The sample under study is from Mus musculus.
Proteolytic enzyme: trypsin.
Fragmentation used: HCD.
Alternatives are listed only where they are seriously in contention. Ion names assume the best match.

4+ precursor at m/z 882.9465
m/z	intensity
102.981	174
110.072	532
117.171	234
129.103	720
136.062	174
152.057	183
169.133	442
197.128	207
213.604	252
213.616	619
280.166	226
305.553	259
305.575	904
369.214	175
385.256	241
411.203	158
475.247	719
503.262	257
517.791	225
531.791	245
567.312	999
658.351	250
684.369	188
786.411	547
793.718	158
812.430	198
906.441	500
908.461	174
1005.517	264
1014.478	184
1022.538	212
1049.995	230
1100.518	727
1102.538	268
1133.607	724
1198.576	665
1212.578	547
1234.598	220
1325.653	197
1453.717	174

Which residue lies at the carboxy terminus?
Arginine (R).

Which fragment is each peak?
385.26 = y(3); 658.35 = y(6); 786.41 = y(7); 1022.54 = y(9); 1212.58 = y(11); 1325.65 = y(12); 1453.72 = y(13); 906.44 = y(17)^2; 1014.48 = y(19)^2; 1050.00 = y(20)^2; 1100.52 = y(21)^2; 1198.58 = y(23)^2; 684.37 = b(6); 812.43 = b(7); 475.25 = b(8)^2; 531.79 = b(9)^2; 1133.61 = b(10); 567.31 = b(10)^2; 1102.54 = b(21)^2; 1005.52 = y(9)-NH3; 503.26 = y(9)-NH3^2; 169.13 = int PV-CO; 197.13 = int PV; 369.21 = int APVT; 110.07 = Imm-H

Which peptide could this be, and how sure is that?
#1 KPPVFDQHLAPVTASEGDSVQLSCHVQGSEPIR (0.99)